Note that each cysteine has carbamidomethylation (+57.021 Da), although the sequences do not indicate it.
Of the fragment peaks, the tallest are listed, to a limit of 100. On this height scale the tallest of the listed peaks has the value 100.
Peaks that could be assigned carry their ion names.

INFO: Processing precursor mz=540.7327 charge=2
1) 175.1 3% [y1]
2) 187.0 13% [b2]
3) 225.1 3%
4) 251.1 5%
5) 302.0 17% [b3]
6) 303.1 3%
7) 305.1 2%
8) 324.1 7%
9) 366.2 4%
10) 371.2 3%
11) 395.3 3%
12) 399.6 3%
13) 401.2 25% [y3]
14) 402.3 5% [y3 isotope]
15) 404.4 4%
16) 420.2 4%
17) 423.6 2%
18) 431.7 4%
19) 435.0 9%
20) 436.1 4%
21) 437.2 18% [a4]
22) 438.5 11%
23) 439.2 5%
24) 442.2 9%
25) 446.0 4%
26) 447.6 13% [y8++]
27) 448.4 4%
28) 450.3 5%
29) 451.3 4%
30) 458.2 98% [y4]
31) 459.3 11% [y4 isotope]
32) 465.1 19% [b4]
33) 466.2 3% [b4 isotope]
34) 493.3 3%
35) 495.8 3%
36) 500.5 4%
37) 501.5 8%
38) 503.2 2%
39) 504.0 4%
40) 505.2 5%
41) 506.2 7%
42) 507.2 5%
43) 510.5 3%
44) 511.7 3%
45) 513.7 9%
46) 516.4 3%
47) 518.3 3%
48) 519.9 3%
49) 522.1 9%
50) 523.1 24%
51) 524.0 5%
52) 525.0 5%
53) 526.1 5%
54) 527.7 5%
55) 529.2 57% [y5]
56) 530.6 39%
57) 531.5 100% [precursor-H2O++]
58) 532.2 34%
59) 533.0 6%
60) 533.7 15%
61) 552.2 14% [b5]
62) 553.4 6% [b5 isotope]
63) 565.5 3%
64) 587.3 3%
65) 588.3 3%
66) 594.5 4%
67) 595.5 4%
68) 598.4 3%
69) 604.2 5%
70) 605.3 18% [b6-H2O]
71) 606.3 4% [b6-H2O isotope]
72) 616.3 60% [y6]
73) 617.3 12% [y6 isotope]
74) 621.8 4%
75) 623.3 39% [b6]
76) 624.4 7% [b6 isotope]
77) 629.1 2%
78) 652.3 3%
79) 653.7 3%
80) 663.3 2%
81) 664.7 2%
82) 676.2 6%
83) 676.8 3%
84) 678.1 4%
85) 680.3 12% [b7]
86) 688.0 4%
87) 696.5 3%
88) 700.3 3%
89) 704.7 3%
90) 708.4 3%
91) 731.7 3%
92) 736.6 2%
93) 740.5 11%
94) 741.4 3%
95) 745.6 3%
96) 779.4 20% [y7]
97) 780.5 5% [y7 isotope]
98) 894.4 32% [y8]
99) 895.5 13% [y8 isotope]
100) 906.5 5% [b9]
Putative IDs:
1) GEDYSAGPER (confidence 99%)
Modifications: none
Molecular formula: C44H65N13O19
Precursor mass error: -1.0 ppm
Cleavages seen: 7 of 9
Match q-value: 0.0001
Protein's organism: Trypanosoma brucei

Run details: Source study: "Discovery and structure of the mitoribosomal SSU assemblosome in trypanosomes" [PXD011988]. Sample species: Trypanosoma brucei brucei TREU927. Affinity-purified small subunit assembly intermediate of the Trypanosoma brucei mitochondrial ribosome was analysed by LC-MS/MS to inventory mitoribosomal proteins and maturation factors. The inventory supported a cryo-EM structure. No comparison groups are designed. Experimental condition: strain: TREU927; material: affinity-purified mitoribosomal small subunit assembly intermediate. Enzymatic digestion was performed using trypsin. Instrument | LTQ Orbitrap Elite. Fragment m/z values are accurate only to about 0.5.